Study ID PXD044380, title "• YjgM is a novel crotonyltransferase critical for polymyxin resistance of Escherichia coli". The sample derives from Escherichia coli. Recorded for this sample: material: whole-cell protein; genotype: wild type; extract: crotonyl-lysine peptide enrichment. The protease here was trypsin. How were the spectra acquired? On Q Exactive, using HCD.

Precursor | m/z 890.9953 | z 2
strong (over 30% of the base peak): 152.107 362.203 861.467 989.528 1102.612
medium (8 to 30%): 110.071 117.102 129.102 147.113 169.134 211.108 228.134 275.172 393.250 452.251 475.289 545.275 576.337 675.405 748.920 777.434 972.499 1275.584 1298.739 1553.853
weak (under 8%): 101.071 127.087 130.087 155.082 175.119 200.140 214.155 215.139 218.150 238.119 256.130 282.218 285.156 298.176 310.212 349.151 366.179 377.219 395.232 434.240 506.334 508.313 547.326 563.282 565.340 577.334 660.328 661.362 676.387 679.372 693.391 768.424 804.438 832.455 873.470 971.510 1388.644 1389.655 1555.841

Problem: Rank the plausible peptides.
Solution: VQGPTK[Crotonyl]LQGEVTISGAK, confident, 99%

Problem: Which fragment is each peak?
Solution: 147.113 = y1 | 218.150 = y2 | 275.172 = y3 | 362.203 = y4 | 475.289 = y5 | 576.337 = y6 | 675.405 = y7 | 861.467 = y9 | 989.528 = y10 | 1102.612 = y11 | 1298.739 = y12 | 748.920 = y14++ | 1553.853 = y15 | 777.434 = y15++ | 228.134 = b2 | 285.156 = b3 | 679.372 = b6 | 129.102 = y1-H2O | 130.087 = y1-NH3 | 971.510 = y10-H2O | 972.499 = y10-NH3 | 768.424 = y15-H2O++ | 832.455 = y16-H2O++ | 211.108 = b2-NH3 | 661.362 = b6-H2O | 452.251 = b8-NH3++ | 200.140 = a2 | 127.087 = GP-CO internal | 155.082 = GP internal | 215.139 = TI internal | 238.119 = GPT-H2O internal | 256.130 = GPT internal | 282.218 = K[Crotonyl]L-CO internal | 298.176 = TK[Crotonyl] internal | 310.212 = K[Crotonyl]L internal | 377.219 = PTK[Crotonyl]-H2O internal | 395.232 = PTK[Crotonyl] internal | 508.313 = PTK[Crotonyl]L internal | 693.391 = PTK[Crotonyl]LQG internal | 101.071 = imm. Q

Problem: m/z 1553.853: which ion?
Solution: The peak at m/z 1553.853 is assigned to y15, which represents the last 15 residues (GPTKLQGEVTISGAK), charge 1+.

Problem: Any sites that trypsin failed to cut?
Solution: No.

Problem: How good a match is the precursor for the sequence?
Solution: Calculation gives m/z 890.9938, hence an error of +1.7 ppm.